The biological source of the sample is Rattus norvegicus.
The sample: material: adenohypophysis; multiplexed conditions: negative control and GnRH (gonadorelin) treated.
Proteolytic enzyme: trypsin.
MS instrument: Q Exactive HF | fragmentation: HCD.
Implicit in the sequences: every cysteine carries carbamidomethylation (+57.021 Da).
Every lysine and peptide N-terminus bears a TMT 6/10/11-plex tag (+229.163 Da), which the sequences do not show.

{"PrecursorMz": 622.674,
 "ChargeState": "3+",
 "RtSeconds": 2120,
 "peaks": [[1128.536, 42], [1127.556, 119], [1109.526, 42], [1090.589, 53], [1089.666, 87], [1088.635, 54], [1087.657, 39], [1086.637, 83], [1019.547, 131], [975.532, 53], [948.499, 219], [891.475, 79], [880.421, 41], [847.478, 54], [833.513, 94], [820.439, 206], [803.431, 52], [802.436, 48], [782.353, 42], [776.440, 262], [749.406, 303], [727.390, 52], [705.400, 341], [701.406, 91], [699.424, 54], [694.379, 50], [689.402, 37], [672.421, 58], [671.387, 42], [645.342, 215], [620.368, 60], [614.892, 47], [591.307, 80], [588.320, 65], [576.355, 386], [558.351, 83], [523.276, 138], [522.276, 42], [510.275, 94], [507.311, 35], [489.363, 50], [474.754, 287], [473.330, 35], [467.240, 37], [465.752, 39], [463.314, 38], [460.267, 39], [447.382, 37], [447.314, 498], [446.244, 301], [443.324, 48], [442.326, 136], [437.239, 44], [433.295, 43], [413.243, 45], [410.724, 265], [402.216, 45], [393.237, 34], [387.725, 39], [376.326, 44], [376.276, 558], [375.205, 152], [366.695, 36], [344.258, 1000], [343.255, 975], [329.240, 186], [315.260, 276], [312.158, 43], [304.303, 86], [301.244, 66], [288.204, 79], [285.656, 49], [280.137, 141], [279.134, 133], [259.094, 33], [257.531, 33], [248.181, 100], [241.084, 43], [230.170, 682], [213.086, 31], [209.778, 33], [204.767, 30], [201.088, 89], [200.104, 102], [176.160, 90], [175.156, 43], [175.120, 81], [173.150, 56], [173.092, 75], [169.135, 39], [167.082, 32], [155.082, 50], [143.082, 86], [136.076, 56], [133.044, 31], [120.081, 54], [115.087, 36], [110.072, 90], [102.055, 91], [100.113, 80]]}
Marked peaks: 102.055 (imm E); 136.076 (imm Y); 200.104 (internal AAG); 230.170 (whole tag); 376.276 (y(1)); 393.237 (b(1)); 447.314 (y(2)); 558.351 (y(3)-H2O); 576.355 (y(3)); 620.368 (b(3)); 705.400 (y(4)); 749.406 (b(4)); 776.440 (y(5)); 802.436 (b(5)-H2O); 820.439 (b(5)); 847.478 (y(6)); 891.475 (b(6)); 948.499 (b(7)); 975.532 (y(8)); 1019.547 (b(8)); 1090.589 (b(9))
Putative peptide: YLNEAAGAAAEEAK
Confidence: 0.99
PTMs: only the fixed ones
Elemental formula: C76[13C]8H134N18[15N]2O27
Calculated monoisotopic mass: 1864.9936 Da
Cleavages seen: 12 of 13
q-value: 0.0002
Species: Rattus norvegicus
Order taken from the database: L2-N3